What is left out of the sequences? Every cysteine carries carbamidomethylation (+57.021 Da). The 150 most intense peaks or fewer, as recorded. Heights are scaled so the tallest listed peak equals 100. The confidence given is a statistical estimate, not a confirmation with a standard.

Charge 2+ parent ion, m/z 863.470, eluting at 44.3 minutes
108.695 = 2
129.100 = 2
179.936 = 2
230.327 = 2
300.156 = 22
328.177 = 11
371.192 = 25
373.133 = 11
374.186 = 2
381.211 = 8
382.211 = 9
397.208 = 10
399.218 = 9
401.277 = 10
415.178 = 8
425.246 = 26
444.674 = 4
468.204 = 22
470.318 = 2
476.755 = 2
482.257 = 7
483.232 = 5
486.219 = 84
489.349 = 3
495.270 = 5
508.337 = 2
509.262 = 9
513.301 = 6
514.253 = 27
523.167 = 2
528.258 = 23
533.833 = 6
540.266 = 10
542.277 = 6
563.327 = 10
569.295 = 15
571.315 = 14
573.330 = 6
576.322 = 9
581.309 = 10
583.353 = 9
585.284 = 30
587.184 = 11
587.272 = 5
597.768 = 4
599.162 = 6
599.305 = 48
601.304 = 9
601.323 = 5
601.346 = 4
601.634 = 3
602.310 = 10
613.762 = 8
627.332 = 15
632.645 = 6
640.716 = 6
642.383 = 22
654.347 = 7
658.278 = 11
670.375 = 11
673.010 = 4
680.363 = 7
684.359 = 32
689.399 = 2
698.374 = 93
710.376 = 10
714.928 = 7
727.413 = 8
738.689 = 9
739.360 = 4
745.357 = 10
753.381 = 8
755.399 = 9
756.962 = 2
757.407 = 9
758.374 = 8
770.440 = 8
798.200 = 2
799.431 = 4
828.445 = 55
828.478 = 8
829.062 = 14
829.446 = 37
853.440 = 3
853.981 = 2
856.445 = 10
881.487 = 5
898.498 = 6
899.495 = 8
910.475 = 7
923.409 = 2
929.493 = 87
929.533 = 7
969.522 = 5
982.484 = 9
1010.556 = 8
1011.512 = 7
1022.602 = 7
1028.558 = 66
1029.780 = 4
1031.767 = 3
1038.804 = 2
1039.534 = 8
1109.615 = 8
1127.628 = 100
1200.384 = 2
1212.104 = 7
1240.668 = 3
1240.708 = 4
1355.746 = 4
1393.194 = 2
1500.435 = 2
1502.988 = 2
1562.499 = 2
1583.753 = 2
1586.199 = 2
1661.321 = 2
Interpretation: ALDADIVVTADPDLVAK
Probability correct: 99%
Modifications: none; Monoisotopic mass: 1724.9196 Da; Bond coverage: 9 of 16; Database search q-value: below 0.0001; From protein: Imidazole glycerol phosphate synthase subunit HisH (hisH, Q9A231); Protein positions: 29-45
Interpreted peaks: 300.156 b3, 371.192 b4, 468.204 b5-H2O, 486.219 b5, 599.305 b6, 642.383 y6, 670.375 a7, 680.363 b7-H2O, 698.374 b7, 757.407 y7, 828.445 y8, 829.446 y8 13C, 898.498 b9, 929.493 y9, 969.522 b10, 1010.556 y10-H2O, 1028.558 y10, 1109.615 y11-H2O, 1127.628 y11, 1240.708 y12, 1355.746 y13

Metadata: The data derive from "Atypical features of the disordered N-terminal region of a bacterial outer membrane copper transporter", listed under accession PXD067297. Species sampled: Caulobacter vibrioides NA1000. The sample: strain: NA1000; medium: PYE. The digesting enzyme was trypsin. Instrument for these spectra: timsTOF Pro.